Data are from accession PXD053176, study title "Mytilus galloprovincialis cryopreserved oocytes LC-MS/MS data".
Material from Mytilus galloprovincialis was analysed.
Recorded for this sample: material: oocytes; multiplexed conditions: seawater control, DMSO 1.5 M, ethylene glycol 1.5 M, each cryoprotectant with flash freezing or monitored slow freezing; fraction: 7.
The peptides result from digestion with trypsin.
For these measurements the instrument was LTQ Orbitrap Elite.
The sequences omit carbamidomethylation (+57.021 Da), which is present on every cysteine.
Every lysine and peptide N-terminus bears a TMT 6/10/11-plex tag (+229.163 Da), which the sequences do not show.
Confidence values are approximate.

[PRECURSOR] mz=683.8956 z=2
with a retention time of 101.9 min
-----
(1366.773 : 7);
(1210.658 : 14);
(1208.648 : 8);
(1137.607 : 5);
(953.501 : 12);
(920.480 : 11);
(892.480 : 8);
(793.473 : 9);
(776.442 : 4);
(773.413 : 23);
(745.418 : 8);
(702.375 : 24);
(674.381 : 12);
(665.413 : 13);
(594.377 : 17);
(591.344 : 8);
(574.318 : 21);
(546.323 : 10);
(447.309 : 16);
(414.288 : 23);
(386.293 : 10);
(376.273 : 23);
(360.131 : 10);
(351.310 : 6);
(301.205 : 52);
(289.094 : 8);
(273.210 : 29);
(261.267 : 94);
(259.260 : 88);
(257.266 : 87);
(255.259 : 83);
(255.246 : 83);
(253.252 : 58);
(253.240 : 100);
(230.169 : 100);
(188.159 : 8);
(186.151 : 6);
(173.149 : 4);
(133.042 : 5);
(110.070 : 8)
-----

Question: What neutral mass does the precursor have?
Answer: 1365.777 Da, which is the difference m/z − 1.00728 multiplied by 2.

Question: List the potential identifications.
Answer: AICQAFAK - 99%

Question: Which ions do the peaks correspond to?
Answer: 230.169 [intact tag] | 301.205 [b1] | 273.210 [a1] | 702.375 [b4] | 376.273 [y1] | 773.413 [b5] | 414.288 [b2] | 574.318 [b3] | 594.377 [y3] | 447.309 [y2] | 665.413 [y4] | 953.501 [y6] | 674.381 [a4] | 920.480 [b6] | 546.323 [a3] | 386.293 [a2] | 360.131 [int. CQA] | 793.473 [y5] | 745.418 [a5] | 892.480 [a6] | 1366.773 [precursor] | 133.042 [imm C(cam)] | 776.442 [y5-NH3]

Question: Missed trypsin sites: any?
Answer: The peptide contains none.

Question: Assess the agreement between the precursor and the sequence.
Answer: Error -5.7 ppm vs. calculated m/z 683.8995.

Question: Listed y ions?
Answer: y1, y2, y3, y4, y5 and y6.